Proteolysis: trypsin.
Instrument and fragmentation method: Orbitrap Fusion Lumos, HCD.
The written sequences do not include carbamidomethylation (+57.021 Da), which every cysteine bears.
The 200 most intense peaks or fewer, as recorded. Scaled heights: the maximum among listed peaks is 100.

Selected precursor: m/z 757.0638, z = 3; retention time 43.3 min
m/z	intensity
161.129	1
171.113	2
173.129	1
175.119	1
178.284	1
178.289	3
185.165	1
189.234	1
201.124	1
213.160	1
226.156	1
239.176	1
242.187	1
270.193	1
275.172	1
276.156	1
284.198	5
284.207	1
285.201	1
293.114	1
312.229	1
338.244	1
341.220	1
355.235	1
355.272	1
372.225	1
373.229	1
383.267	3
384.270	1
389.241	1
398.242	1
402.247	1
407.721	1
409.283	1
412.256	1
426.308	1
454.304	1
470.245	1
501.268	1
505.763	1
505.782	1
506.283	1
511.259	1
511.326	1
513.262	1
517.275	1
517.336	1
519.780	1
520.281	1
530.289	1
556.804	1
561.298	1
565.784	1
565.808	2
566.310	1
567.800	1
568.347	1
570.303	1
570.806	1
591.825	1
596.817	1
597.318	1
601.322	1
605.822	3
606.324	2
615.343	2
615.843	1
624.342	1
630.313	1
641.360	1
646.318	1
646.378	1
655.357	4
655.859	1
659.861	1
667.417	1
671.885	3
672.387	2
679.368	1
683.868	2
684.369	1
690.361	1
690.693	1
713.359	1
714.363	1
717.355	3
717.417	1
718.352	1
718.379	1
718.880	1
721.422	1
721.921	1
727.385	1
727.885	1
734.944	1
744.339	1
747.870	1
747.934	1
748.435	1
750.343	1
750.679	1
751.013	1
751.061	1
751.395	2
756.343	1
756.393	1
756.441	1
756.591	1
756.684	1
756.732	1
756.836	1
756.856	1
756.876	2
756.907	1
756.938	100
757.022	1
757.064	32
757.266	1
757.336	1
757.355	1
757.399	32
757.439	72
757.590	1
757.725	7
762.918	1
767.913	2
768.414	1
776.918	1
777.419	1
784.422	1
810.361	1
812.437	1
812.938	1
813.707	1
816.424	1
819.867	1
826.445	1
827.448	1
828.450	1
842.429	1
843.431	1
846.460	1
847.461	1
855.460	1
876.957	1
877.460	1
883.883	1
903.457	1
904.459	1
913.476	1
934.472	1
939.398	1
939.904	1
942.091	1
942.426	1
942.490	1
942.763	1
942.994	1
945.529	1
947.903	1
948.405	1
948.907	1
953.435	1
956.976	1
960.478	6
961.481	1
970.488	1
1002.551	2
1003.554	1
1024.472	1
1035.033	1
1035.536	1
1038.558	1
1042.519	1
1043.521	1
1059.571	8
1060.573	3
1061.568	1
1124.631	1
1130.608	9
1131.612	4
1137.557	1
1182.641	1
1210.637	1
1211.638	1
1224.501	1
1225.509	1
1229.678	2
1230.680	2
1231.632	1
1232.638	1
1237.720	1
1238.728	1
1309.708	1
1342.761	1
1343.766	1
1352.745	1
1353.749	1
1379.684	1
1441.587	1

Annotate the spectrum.
- y1, 175.119
- y3, 402.247
- y4, 517.275
- y5, 646.318
- y6, 717.355
- y7, 816.424
- y8, 903.457
- y9, 960.478
- y12, 1231.632
- y17^2+, 942.490
- y19^2+, 1035.033
- y19^3+, 690.361
- b2, 201.124
- b6, 679.368
- b7, 842.429
- b8^2+, 470.245
- b9, 1038.558
- b9^2+, 519.780
- b10^2+, 570.303
- b11, 1210.637
- b11^2+, 605.822
- b12, 1309.708
- b12^2+, 655.357
- b13^2+, 683.868
- b14^2+, 727.385
- b15^2+, 776.918
- b16^2+, 812.437
- b17^2+, 876.957
- b18^2+, 934.472
- y2-H2O, 270.193
- y10-NH3, 1042.519
- b10-H2O^2+, 561.298
- b11-H2O^2+, 596.817
- b14-H2O^2+, 718.379
- b15-H2O^2+, 767.913
- a2, 173.129
- a11, 1182.641
- parent-H2O^3+, 751.061
- parent-NH3^3+, 751.395
- parent^3+, 757.064
- b9^2+ isotope, 520.281
- b10^2+ isotope, 570.806
- b11-H2O^2+ isotope, 597.318
- b11^2+ isotope, 606.324
- b12^2+ isotope, 655.859
- b13^2+ isotope, 684.369
- y19^3+ isotope, 690.693
- y6 isotope, 718.352
- b14-H2O^2+ isotope, 718.880
- b14^2+ isotope, 727.885
- b15-H2O^2+ isotope, 768.414
- b15^2+ isotope, 777.419
- b16^2+ isotope, 812.938
- b7 isotope, 843.431
- b17^2+ isotope, 877.460
- y8 isotope, 904.459
- y17^2+ isotope, 942.994
- y9 isotope, 961.481
- y19^2+ isotope, 1035.536
- y10-NH3 isotope, 1043.521
- b11 isotope, 1211.638
- y12 isotope, 1232.638

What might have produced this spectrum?
SLGQHRYPVTAVGSVAEDNLR [99%]